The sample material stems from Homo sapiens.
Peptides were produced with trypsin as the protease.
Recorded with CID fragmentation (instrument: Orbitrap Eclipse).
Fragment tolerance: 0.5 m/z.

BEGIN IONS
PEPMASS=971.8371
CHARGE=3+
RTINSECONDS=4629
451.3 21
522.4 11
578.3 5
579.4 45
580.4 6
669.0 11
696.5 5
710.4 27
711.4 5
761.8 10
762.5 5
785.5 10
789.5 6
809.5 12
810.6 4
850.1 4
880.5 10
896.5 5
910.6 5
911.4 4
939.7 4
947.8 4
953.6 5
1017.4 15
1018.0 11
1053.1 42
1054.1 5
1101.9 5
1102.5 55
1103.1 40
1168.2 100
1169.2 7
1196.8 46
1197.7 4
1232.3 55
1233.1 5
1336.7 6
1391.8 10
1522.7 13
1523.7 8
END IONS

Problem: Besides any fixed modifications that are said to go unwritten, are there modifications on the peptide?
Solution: Yes. Modification(s): a TMTpro tag on the N-terminus, carbamidomethylation on C3 and a TMTpro tag on K21.

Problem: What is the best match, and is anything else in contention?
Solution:
1. [+304.2071]-HLC[+57.0215]GDTNYAWPTAEIAVMGAK[+304.2071], 0.99

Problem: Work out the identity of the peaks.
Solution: 451.3 -> y1, 522.4 -> y2, 579.4 -> y3, 580.4 -> y3 isotope, 669.0 -> b9²⁺, 696.5 -> y11²⁺, 710.4 -> y4, 711.4 -> y4 isotope, 761.8 -> b10²⁺, 789.5 -> y12²⁺, 809.5 -> y5, 880.5 -> y6, 896.5 -> b13²⁺, 1017.4 -> b15²⁺, 1053.1 -> b16²⁺, 1102.5 -> b7 or b17²⁺, 1168.2 -> b18²⁺, 1196.8 -> b19²⁺, 1232.3 -> b20²⁺, 1336.7 -> b9, 1391.8 -> y11, 1522.7 -> b10, 1523.7 -> b10 isotope